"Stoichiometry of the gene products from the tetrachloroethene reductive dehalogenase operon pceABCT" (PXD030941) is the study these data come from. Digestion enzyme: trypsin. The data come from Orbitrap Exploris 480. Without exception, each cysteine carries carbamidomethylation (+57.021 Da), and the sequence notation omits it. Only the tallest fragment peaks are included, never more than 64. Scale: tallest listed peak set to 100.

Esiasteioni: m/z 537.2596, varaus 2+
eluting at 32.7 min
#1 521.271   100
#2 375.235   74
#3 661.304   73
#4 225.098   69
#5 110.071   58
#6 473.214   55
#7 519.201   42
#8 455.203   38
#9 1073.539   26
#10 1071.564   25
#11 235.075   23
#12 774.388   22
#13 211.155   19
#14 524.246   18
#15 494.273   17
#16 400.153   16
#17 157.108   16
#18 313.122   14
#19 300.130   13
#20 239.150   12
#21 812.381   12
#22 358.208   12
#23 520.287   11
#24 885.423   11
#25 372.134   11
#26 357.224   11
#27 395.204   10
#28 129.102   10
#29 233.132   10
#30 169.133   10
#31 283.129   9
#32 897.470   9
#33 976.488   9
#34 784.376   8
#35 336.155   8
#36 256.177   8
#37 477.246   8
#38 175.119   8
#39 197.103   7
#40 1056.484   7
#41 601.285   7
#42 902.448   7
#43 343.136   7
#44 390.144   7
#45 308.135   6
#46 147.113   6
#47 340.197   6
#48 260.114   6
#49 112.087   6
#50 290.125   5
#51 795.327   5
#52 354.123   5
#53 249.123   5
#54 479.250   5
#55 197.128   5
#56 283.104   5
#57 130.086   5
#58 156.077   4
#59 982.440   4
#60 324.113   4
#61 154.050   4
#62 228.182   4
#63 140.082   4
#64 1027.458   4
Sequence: GNQIHEYGR - 0.99
Modifications: none; Formula: C45H68N16O15; Monoisotopic mass: 1072.5050 Da; Bonds covered: 6 of 8; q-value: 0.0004; Neutral mass: 1072.505 Da; Order not fixed by the main ion series: G1-N2, Y7-G8
Labelled peaks: 110.071 (Imm-H), 112.087 (Imm-R-NH3), 157.108 (y(1)-H2O), 175.119 (y(1)), 283.104 (b(3)-NH3), 300.130 (b(3)), 395.204 (y(3)), 524.246 (y(4)), 661.304 (y(5)), 774.388 (y(6)), 885.423 (y(7)-NH3), 902.448 (y(7))